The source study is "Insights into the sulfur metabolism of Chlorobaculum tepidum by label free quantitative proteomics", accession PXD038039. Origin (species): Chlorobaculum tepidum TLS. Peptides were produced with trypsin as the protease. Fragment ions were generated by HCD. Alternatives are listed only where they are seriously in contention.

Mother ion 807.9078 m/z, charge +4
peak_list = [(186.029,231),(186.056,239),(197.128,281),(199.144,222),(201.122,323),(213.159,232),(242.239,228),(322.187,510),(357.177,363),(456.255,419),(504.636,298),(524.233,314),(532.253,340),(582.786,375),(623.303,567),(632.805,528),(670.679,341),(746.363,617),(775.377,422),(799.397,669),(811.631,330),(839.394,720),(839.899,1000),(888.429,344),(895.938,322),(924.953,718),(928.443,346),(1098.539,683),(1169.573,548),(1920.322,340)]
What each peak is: 456.255 = y4; 799.397 = y7 +DEV; 928.443 = y8 +E; 1098.539 = y10 +GI; 1169.573 = y11 +A; 199.144 = b2 +VV; 532.253 = b9++; 746.363 = b13++; 839.394 = b15++ +GE; 895.938 = b16++ +L; 623.303 = b11-H2O++; 201.122 = int. VT; 213.159 = int. VL; 357.177 = int. GELG; 839.899 = b15++ M+1
Ranked matches: {"VVEFAHQHDVTVEGELGVLAGIEDEVHATK": 0.90}
Mods: none | Elemental formula: C142H222N38O48 | Theoretical neutral mass: 3227.6099 Da | Explained intensity: 57% | Bond coverage: 10 of 29 | Protein: fructose-bisphosphate aldolase (fbaA, Q8KDJ7) | Residues: 134-163 | Neutral mass: 3227.602 Da | Residues whose order the peaks leave open: E3-D9, V10-E13, G14-E15, G17-L19, G21-I22, D24-V26, H27-K30